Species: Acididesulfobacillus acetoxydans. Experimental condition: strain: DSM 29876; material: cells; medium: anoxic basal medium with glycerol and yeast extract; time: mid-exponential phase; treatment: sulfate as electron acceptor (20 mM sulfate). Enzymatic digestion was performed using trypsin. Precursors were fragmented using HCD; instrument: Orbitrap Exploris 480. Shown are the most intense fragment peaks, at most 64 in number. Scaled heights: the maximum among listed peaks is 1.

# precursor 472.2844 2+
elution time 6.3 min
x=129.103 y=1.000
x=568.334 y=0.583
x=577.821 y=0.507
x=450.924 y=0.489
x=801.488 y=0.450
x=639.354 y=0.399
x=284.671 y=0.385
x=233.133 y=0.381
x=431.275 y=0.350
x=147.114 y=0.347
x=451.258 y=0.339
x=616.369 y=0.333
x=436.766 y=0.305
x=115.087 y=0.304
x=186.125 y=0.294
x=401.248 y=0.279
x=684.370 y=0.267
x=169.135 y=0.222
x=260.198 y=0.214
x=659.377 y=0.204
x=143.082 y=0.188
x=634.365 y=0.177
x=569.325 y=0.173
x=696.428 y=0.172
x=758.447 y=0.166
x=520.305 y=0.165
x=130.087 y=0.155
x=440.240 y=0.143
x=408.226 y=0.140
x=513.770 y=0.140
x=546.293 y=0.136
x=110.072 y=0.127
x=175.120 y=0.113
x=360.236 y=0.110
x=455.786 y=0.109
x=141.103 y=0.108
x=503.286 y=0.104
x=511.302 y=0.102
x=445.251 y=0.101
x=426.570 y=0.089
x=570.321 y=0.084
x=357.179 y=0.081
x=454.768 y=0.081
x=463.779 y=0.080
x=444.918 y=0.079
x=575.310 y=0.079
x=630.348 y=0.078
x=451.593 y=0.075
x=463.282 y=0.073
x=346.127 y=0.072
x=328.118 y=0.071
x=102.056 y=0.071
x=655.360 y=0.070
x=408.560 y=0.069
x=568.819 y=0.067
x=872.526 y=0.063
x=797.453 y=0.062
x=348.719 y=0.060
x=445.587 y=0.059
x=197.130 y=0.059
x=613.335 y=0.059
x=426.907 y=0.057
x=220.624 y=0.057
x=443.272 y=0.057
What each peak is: 147.11 (y1+), 260.20 (y2+), 503.29 (y4+), 616.37 (y5+), 801.49 (y7+), 401.25 (y7++), 872.53 (y8+), 436.77 (y8++), 143.08 (b2+), 684.37 (b7+), 797.45 (b8+), 129.10 (y1-H2O+), 130.09 (y1-NH3+), 115.09 (a2+), 463.28 (prec-H2O++), 357.18 (internal-LNE), 102.06 (Imm-E), 463.78 (prec-H2O++ M+1)
Best match: AAGKLNEIK 99%
PTMs: none; Molecular formula: C41H74N12O13; Precursor mass error: +4.7 ppm; Explained intensity: 36%; Cleavages seen: 6 of 8; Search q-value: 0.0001; Source protein: Probable membrane transporter protein (DEACI_1329, A0A8S0XB26); Protein positions: 157-165; Organism: Acididesulfobacillus acetoxydans; Precursor neutral mass: 942.554 Da
Further peaks fit a co-eluting peptide: M(ox)LDETLKHAGRK, 3+, precursor 472.26. Ions: 360.24 (y3+), 431.28 (y4+), 568.33 (y5+), 696.43 (y6+)